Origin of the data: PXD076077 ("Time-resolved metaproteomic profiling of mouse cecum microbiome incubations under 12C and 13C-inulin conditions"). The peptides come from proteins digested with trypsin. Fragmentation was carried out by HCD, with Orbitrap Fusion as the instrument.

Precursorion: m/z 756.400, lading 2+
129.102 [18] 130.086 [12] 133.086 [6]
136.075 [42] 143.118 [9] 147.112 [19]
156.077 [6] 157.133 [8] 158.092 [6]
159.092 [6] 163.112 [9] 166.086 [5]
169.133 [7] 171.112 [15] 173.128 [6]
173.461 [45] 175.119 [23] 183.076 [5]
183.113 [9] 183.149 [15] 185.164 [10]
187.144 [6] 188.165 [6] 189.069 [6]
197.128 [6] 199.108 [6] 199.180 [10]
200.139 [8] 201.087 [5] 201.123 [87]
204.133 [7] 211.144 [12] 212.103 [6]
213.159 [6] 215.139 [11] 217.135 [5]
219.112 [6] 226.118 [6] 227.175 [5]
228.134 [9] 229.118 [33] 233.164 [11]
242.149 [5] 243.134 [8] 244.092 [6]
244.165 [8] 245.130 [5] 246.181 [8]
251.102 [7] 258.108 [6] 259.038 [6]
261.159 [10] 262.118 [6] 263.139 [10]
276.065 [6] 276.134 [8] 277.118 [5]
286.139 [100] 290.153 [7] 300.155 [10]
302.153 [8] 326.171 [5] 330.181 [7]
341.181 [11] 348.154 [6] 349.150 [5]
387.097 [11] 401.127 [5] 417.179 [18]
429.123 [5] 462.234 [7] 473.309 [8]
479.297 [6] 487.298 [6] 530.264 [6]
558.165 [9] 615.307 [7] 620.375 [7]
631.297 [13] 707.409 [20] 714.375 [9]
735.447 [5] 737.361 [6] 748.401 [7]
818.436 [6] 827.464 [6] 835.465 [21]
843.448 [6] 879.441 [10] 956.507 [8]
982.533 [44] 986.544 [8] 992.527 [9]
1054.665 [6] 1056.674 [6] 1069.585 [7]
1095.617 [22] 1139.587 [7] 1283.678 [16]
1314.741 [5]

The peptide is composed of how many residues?
Its length is 13 residues.

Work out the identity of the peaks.
* 147.112 = y1+
* 246.181 = y2+
* 473.309 = y4+
* 620.375 = y5+
* 707.409 = y6+
* 835.465 = y7+
* 982.533 = y8+
* 1095.617 = y9+
* 1283.678 = y11+
* 229.118 = b2+
* 286.139 = b3+
* 417.179 = b4+
* 530.264 = b5+
* 129.102 = y1-H2O+
* 130.086 = y1-NH3+
* 818.436 = y7-NH3+
* 201.123 = a2+
* 302.153 = internal IGM
* 349.150 = internal SFN
* 462.234 = internal SFNL

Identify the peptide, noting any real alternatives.
DIGMIFQSFNLVK 0.99